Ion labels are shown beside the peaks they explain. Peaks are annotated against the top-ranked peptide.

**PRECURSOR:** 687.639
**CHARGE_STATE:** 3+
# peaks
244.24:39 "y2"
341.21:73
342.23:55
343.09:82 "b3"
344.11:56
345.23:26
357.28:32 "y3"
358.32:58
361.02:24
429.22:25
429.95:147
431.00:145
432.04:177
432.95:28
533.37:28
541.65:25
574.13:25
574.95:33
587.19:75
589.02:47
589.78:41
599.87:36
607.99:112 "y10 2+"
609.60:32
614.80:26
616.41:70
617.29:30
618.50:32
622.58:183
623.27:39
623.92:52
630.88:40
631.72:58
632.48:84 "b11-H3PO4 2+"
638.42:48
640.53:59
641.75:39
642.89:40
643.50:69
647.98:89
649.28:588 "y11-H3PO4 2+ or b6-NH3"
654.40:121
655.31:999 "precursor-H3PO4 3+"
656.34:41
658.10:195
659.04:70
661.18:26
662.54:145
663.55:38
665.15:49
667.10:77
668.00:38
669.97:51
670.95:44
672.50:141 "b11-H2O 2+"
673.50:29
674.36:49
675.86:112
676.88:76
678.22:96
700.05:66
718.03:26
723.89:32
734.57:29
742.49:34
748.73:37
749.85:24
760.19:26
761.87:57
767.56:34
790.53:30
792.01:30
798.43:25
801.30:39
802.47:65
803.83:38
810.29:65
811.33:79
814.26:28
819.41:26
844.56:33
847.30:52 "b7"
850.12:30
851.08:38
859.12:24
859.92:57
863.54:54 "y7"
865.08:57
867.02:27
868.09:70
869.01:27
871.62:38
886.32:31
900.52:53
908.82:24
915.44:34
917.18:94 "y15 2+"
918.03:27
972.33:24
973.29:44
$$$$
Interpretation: LDNVSHT[Phospho]PS[Phospho]SYIETLPK
Probability correct: 25%
Other possibilities: LDNVSHT[Phospho]PSS[Phospho]YIETLPK 25%; LDNVS[Phospho]HTPSS[Phospho]YIETLPK 15%; LDNVS[Phospho]HTPS[Phospho]SYIETLPK 15%
Precursor neutral mass: 2059.895 Da

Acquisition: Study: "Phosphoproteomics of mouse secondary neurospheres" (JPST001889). Source species: Mus musculus. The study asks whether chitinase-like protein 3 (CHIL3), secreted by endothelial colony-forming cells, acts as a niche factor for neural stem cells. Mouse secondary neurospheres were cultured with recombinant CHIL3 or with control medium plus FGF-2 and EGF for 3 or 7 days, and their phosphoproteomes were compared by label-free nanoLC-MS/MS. The protease used was trypsin. The instrument was LTQ Orbitrap. Fragment masses are of low resolution, good to about 0.5 m/z.